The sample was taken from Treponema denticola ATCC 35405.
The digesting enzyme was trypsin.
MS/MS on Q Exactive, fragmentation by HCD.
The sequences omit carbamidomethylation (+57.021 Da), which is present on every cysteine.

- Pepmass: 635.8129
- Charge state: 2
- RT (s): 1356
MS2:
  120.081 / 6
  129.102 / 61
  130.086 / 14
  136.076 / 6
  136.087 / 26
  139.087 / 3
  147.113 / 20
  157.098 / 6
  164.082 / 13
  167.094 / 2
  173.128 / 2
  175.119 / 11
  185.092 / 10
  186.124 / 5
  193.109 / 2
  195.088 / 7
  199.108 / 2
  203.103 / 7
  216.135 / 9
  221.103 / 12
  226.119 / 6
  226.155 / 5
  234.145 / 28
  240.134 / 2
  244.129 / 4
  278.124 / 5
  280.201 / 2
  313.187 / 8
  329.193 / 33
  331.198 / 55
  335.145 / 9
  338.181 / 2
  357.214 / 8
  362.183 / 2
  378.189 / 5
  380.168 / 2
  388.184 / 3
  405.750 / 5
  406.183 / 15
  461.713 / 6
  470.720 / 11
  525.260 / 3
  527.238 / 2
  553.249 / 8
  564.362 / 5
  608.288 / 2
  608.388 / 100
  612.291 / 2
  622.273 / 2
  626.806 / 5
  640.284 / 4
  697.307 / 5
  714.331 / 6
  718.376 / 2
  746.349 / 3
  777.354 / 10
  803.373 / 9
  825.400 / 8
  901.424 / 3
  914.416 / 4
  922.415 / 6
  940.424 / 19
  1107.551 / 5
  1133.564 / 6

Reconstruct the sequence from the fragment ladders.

Precursor m/z = 635.8129, charge = 2+, neutral mass = 1269.611 Da.

y series (read from the C-terminus; start 19.018, water plus a proton):
y1 147.113: +128.095 = K
y2 234.145: +87.032 = S
y3 331.198: +97.053 = P
y(n) 718.376: +387.178 = an unassigned stretch
y(n) 1107.551: +389.175 = an unassigned stretch
MH+ minus the last y ion: 163.07 = maybe Y

Starting from a proton (1.007), the b series reads from the N-terminus:
b1 164.082: +163.075 = maybe Y
b2 221.103: +57.021 = G
b3 278.124: +57.021 = G
b4 335.145: +57.021 = G
b5 406.183: +71.038 = A
b6 553.249: +147.066 = F
b7 640.284: +87.035 = S
b8 697.307: +57.023 = G
b9 825.400: +128.093 = K
b10 940.424: +115.024 = D
Subtracting water and the last b ion from MH+: 312.18 = maybe R + R

That gives (163.075 Da)GGGAFSGKDPSK; these steps do not settle the rest.

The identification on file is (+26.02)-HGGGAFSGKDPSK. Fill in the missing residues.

Gap 163.075 -> (+26.02)-H (163.075)
Its calculated mass is 1269.610 Da, and the precursor gives 1269.611.

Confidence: 85%
Ion assignments:
129.102 y1-H2O
331.198 y3
234.145 y2
136.087 a1
147.113 y1
940.424 b10
406.183 b5
130.086 y1-NH3
164.082 b1
221.103 b2
470.720 b10^2
185.092 int. PS
335.145 b4
216.135 y2-H2O
553.249 b6
825.400 b9
313.187 y3-H2O
461.713 b10-H2O^2
922.415 b10-H2O
120.081 immonium F
157.098 int. PS-CO
697.307 b8
186.124 int. GK
1107.551 y12
278.124 b3
378.189 a5
626.806 p-H2O^2
640.284 b7
244.129 int. KD
525.260 a6
388.184 int. SGKD
622.273 b7-H2O
193.109 a2
718.376 y7
612.291 a7